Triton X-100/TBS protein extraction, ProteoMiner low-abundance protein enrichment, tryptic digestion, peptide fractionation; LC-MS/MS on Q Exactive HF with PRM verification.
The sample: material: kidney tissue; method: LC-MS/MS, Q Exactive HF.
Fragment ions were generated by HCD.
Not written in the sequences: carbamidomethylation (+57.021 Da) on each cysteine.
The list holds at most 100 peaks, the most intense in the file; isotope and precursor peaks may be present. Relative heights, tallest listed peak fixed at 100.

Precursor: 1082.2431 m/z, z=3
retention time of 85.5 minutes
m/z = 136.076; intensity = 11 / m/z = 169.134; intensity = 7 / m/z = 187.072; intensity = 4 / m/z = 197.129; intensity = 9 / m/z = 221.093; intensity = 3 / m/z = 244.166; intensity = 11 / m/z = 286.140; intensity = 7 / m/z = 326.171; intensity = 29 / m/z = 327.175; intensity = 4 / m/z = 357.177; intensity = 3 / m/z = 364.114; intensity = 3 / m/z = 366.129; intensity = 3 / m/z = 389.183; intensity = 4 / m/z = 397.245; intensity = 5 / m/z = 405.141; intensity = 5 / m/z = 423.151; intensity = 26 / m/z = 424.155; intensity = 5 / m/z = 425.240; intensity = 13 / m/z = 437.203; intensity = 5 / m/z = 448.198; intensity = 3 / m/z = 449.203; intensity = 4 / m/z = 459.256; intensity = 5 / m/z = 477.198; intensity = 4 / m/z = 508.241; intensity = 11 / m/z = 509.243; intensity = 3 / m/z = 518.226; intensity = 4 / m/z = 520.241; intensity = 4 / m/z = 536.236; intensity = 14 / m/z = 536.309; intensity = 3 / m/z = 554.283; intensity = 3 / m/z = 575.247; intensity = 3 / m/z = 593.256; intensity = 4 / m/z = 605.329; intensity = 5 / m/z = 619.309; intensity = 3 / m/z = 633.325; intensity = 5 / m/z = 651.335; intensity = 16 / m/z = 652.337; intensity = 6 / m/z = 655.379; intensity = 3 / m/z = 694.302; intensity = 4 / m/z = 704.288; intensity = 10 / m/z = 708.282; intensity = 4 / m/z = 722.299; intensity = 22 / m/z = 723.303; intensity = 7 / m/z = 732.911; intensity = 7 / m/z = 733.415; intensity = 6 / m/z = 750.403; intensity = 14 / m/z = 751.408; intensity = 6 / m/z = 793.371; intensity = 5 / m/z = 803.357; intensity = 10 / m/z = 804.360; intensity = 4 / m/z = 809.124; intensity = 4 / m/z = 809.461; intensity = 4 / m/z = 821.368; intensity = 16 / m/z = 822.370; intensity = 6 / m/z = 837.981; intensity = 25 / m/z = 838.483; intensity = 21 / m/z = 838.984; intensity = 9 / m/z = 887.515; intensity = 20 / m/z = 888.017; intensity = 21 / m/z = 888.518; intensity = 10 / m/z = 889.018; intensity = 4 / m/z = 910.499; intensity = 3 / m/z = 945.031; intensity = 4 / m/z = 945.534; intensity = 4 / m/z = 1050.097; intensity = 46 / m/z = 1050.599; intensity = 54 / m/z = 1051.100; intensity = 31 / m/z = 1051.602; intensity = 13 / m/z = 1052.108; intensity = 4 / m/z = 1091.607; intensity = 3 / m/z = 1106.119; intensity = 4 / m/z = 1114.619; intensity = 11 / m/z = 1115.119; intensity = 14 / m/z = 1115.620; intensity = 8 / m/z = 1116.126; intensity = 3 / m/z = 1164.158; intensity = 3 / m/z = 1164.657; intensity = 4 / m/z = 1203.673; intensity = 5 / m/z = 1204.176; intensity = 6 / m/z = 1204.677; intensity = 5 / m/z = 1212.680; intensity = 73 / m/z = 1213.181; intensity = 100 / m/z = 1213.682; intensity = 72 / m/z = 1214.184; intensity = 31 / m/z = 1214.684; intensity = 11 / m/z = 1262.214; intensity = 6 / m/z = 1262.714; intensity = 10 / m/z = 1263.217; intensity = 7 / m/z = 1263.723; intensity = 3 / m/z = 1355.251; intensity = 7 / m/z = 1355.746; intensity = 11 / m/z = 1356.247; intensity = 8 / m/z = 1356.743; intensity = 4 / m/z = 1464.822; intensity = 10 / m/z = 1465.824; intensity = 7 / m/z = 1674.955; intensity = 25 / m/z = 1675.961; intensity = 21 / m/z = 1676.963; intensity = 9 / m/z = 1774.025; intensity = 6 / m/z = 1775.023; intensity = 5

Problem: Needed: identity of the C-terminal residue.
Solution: Lysine, written K.

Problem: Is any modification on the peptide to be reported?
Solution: No, none to report.

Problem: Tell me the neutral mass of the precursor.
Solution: It is 3243.707 Da, since (m/z − 1.00728) × 3 gives that value.

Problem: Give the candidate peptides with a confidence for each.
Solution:
- SDYGIGEVPVEPLDVPLPSTIRPASPVAGSPK (0.99)

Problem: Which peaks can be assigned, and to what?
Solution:
244.17 → y2
459.26 → y5
655.38 → y7
910.50 → y10
1464.82 → y15
732.91 → y15++
1674.96 → y17
837.98 → y17++
1774.03 → y18
887.52 → y18++
945.03 → y19++
1050.10 → y21++
1114.62 → y22++
1164.16 → y23++
1212.68 → y24++
1262.21 → y25++
1355.25 → y27++
366.13 → b3
423.15 → b4
536.24 → b5
593.26 → b6
722.30 → b7
821.37 → b8
1203.67 → y24-H2O++
405.14 → b4-H2O
518.23 → b5-H2O
575.25 → b6-H2O
704.29 → b7-H2O
803.36 → b8-H2O
508.24 → a5
694.30 → a7
793.37 → a8
169.13 → VP-CO internal
187.07 → GE internal
197.13 → VP internal
221.09 → YG internal
286.14 → GEV internal
326.17 → EVP internal
357.18 → GIGE internal
425.24 → EVPV internal
449.20 → DYGI internal
536.31 → PVEPL internal
651.34 → PVEPLD internal
136.08 → imm. Y
327.18 → EVP internal isotope
424.16 → b4 isotope
509.24 → a5 isotope
652.34 → PVEPLD internal isotope
723.30 → b7 isotope
733.42 → y15++ isotope
804.36 → b8-H2O isotope
822.37 → b8 isotope
838.48 → y17++ isotope
838.98 → y17++ 2nd isotope
888.02 → y18++ isotope
888.52 → y18++ 2nd isotope
889.02 → y18++ 3rd isotope
945.53 → y19++ isotope
1050.60 → y21++ isotope
1051.10 → y21++ 2nd isotope
1051.60 → y21++ 3rd isotope
1115.12 → y22++ isotope
1115.62 → y22++ 2nd isotope
1116.13 → y22++ 3rd isotope
1164.66 → y23++ isotope
1204.18 → y24-H2O++ isotope
1204.68 → y24-H2O++ 2nd isotope
1213.18 → y24++ isotope
1213.68 → y24++ 2nd isotope
1214.18 → y24++ 3rd isotope
1262.71 → y25++ isotope
1263.22 → y25++ 2nd isotope
1263.72 → y25++ 3rd isotope
1355.75 → y27++ isotope
1356.25 → y27++ 2nd isotope
1356.74 → y27++ 3rd isotope
1465.82 → y15 isotope
1675.96 → y17 isotope
1676.96 → y17 2nd isotope
1775.02 → y18 isotope

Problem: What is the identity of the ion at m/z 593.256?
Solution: That peak, m/z 593.256, is b6: the first 6 residues (SDYGIG), charge 1+.